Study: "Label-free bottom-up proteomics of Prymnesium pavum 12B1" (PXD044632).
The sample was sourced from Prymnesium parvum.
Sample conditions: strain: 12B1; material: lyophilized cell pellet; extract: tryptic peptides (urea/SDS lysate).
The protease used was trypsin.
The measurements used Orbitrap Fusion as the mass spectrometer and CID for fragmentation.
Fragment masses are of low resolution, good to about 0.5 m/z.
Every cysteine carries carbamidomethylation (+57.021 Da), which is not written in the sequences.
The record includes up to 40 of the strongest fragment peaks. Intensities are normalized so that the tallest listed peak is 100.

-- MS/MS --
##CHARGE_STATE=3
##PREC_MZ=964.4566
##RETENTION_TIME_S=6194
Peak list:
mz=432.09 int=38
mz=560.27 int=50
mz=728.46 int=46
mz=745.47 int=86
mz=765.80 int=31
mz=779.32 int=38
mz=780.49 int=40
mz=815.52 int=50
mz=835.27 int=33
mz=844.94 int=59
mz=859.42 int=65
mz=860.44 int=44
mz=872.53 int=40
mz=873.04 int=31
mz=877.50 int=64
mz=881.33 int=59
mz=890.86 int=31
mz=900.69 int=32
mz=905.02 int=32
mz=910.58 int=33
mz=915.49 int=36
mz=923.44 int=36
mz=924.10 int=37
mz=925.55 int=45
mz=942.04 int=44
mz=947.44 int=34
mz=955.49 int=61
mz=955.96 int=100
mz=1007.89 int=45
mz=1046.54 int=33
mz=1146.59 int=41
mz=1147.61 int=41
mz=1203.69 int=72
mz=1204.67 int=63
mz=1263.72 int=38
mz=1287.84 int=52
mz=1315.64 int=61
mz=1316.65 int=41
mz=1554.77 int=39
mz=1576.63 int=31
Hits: {"M(ox)IPQEPMSLVM(ox)NTAIGTWNGGAGALDGK": "40%", "M(ox)IPQEPM(ox)SLVMNTAIGTWNGGAGALDGK": "35%", "MIPQEPM(ox)SLVM(ox)NTAIGTWNGGAGALDGK": "20%"}
The doubt is over which residue is modified.
Measured neutral mass: 2890.348 Da
Annotation (first sequence): 560.27: y6+; 745.47: y9+; 844.94: b15++; 859.42: y10+; 860.44: y10+ isotope; 924.10: b17++; 1146.59: y12+; 1203.69: y24++ or y13+